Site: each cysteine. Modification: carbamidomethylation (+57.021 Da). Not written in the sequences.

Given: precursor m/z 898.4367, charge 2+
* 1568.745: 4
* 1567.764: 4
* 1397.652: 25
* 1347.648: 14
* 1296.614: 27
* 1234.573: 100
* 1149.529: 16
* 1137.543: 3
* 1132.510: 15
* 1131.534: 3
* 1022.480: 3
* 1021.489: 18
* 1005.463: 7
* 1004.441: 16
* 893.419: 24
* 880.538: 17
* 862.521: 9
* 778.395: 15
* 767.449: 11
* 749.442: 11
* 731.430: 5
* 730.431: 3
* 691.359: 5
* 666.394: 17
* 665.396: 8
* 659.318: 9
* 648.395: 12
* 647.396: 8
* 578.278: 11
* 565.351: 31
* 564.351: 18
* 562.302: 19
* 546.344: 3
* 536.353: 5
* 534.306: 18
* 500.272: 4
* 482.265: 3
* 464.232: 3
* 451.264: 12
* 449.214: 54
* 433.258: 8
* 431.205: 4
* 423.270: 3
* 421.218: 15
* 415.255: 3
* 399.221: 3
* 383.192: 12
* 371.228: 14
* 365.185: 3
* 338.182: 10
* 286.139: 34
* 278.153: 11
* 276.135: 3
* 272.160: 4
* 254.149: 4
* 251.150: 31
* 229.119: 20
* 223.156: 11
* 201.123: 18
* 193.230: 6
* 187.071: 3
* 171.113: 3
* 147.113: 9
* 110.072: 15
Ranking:
  VEGLTFQQN(deam)SLNWMK: 99%
Mods: deamidation on N9 | Chemical formula: C80H122N20O25S | Monoisotopic mass: 1794.8611 Da | Mass error: -1.2 ppm | Intensity explained: 34% | Cleavages seen: 12 of 14 | From protein: Angiotensinogen (AGT, P01019) | Residues: 347-361 | Stretches of unproven order: V1-E2
Peaks accounted for:
y1 147.113
y2 278.153
y3 464.232
y4 578.278
y5 691.359
y6 778.395
y7 893.419
y9 1149.529
y10 1296.614
y11 1397.652
y13 1567.764
b2 229.119
b3 286.139
b4 399.221
b5 500.272
y8-NH3 1004.441
y9-H2O 1131.534
y9-NH3 1132.510
b5-H2O 482.265
a2 201.123
a4 371.228
internal GLT-H2O 254.149
internal GLT 272.160

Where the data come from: Sampled organism(s): Homo sapiens. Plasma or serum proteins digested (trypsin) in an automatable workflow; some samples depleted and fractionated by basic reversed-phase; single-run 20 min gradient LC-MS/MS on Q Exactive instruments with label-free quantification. The protease used was trypsin. Fragmentation was carried out by HCD.